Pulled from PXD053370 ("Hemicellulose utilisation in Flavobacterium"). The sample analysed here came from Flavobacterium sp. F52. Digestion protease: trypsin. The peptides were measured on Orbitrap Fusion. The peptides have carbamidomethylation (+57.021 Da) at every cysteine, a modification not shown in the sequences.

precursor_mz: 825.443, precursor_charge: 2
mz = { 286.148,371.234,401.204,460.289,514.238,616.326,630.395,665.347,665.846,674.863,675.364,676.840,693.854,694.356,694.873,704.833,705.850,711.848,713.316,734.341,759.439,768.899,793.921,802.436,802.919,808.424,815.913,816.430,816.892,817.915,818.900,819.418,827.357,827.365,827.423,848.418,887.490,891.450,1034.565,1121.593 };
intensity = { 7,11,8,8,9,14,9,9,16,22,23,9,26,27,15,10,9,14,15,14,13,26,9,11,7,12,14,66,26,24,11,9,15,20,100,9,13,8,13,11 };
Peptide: IKESASFQEGLATLR, probability 99%
Modified residues: none
Calculated monoisotopic mass: 1648.8784 Da
Matched intensity: 28%
Bonds covered: 8 of 14
Measured neutral mass: 1648.871 Da
Fragment annotation: y(4) 460.289; y(6) 630.395; y(7) 759.439; y(8) 887.490; y(9) 1034.565; y(10) 1121.593; y(14)(2+) 768.899; b(3) 371.234; b(6) 616.326; b(8) 891.450; prec-18(2+) 816.430